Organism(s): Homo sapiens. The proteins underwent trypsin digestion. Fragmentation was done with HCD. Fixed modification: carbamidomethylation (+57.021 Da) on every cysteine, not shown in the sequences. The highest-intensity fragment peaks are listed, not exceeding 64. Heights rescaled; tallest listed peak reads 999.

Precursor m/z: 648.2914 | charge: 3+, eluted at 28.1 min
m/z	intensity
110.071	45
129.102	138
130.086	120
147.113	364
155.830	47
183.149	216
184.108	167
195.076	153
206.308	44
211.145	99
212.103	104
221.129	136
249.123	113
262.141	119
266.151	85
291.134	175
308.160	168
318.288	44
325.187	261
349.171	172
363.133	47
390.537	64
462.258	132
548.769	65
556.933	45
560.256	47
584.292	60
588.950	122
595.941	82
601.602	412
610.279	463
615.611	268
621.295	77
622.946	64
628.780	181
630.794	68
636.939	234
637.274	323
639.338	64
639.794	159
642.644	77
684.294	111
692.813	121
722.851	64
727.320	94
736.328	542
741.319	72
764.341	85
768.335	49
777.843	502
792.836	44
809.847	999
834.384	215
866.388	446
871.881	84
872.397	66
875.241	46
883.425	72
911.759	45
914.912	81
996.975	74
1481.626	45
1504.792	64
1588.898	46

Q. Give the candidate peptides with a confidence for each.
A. NPIM[Oxidation]SQCFDRSELSDK
Conf.: 0.99

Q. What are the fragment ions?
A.
147.113  y1+
262.141  y2+
349.171  y3+
462.258  y4+
548.769  y9++
628.780  y10++
692.813  y11++
736.328  y12++
809.847  y13++
866.388  y14++
914.912  y15++
610.279  y15+++
212.103  b2+
325.187  b3+
1481.626  b12+
741.319  b12++
129.102  y1-H2O+
130.086  y1-NH3+
684.294  y11-NH3++
727.320  y12-H2O++
777.843  y13-CH4SO++
834.384  y14-CH4SO++
195.076  b2-NH3+
308.160  b3-NH3+
184.108  a2+
183.149  int(PI-CO)
211.145  int(PI)
363.133  int(M[Oxidation]SQ)